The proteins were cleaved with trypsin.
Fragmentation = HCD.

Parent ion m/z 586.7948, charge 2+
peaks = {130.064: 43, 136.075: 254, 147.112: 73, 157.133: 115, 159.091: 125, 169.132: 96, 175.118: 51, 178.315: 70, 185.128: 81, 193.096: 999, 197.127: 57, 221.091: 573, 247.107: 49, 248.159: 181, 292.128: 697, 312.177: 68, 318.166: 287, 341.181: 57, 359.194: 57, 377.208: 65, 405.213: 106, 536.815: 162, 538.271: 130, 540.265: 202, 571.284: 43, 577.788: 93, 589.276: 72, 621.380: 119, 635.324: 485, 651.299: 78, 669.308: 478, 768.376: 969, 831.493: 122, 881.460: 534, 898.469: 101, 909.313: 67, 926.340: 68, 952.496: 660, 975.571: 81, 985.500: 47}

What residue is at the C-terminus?
K = lysine.

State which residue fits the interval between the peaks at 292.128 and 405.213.
The separation is 113.085, consistent with leucine or isoleucine (L/I) at residue mass 113.084.

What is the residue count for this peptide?
10 residues long.

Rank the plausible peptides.
- GYALVEYETK 0.99

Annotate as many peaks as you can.
136.075 [imm. Y]; 147.112 [y1]; 157.133 [internal AL-CO]; 185.128 [internal AL]; 193.096 [a2]; 221.091 [b2]; 248.159 [y2]; 292.128 [b3]; 359.194 [y3-H2O]; 405.213 [b4]; 540.265 [y4]; 577.788 [precursor-H2O++]; 651.299 [y5-H2O]; 669.308 [y5]; 768.376 [y6]; 881.460 [y7]; 952.496 [y8]

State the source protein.
FGENESH: predicted gene_8.422 protein (FGENESH: predicted gene_8.422, A0A0K3CNF1, Rhodotorula toruloides), residues 436 to 445; number of other genes with the same peptide: 3.

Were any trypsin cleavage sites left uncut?
Count: 0.

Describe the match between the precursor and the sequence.
Calculation gives m/z 586.7953, hence an error of -0.9 ppm.